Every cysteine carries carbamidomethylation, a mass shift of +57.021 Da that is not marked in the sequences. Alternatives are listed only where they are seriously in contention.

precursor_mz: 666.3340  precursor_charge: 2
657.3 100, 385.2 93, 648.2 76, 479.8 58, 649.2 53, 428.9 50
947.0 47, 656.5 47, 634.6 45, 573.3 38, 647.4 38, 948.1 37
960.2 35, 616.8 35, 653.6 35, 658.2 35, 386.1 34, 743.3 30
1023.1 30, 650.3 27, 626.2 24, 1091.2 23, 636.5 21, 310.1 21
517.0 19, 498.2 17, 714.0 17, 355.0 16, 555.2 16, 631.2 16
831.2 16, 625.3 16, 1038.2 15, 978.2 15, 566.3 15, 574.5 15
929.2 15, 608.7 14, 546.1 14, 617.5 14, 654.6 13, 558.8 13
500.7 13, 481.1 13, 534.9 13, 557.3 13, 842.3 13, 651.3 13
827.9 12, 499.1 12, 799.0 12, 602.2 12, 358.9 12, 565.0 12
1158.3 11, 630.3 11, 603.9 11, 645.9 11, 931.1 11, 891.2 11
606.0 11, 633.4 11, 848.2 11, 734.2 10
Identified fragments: 385.2 y3 +PLR | 498.2 y4 +L | 555.2 y5 +G | 831.2 y7 +M(+15.99)E | 960.2 y8 +E | 573.3 y10^2 +GQ | 616.8 y11^2 +S | 648.2 b6 | 947.0 b9 +EGL | 355.0 b4-NH3 | 631.2 b6-NH3 | 929.2 b9-H2O | 481.1 y4-NH3 or y8^2 | 657.3 precursor-H2O^2 | 386.1 y3 iso1
Proposed sequence: VSGQEM(+15.99)EGLPLR
Est. probability: 99%
Other contenders: none
Modified residues: oxidation on M6
Calculated mass: 1330.6551 Da
Precursor error: -1.2 ppm
Explained intensity: 36%
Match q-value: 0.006
Protein match: Cardiolipin synthase N-terminal domain-containing protein (KP509_16G010500, A0A8T2T0S6)
Location: 215-226
Protein's organism: Ceratopteris richardii
Observed mass: 1330.653 Da

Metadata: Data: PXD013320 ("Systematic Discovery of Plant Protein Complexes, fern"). Taxonomy: Ceratopteris richardii. Native protein complexes of fern (Ceratopteris richardii) frond extract were separated by size exclusion chromatography to profile co-fractionating proteins. Runs are consecutive fractions of a single separation, with no treatment comparison. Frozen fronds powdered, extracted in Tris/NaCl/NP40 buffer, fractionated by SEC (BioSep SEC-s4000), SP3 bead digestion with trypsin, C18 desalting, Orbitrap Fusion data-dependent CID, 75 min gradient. Conditions of this sample: run type: fraction series; material: frond extract; extract: native extract, size exclusion chromatography. Peptides were generated by digestion with trypsin. Acquisition instrument: Orbitrap Fusion. Low-resolution MS/MS; allow 0.5 m/z on fragment masses.